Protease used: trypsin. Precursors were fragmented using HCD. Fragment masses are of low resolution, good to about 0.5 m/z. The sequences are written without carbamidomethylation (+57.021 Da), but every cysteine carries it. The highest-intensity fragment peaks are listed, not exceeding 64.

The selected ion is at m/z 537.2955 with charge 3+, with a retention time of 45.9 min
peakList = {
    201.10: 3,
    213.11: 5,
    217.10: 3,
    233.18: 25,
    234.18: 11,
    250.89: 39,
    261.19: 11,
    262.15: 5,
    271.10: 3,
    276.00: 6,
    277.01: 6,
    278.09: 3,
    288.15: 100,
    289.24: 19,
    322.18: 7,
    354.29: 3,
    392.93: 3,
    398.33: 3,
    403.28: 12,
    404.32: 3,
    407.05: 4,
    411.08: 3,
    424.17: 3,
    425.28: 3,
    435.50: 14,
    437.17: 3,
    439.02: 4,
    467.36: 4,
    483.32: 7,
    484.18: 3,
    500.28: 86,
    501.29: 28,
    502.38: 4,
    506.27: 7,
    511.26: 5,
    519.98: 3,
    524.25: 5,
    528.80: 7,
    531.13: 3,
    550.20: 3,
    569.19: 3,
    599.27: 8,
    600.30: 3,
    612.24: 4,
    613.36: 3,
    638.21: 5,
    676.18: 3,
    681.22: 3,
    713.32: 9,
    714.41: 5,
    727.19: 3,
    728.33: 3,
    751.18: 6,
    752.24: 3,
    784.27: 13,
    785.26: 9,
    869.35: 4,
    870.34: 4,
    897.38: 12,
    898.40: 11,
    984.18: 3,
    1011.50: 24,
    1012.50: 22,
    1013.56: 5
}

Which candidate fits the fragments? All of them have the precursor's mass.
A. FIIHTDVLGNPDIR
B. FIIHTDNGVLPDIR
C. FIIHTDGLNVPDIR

Best fit: C

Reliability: 99%
Ion assignments: 233.18 [a2]; 250.89 [y4^2+]; 261.19 [b2]; 271.10 [y2-NH3]; 288.15 [y2]; 403.28 [y3]; 404.32 [y3 M+1]; 500.28 [y4]; 501.29 [y4 M+1]; 506.27 [b9^2+]; 511.26 [b4]; 550.20 [y10^2+]; 599.27 [y5]; 600.30 [y5 M+1]; 612.24 [b5]; 713.32 [y6]; 714.41 [y6 M+1]; 784.27 [b7]; 897.38 [b8]; 1011.50 [b9]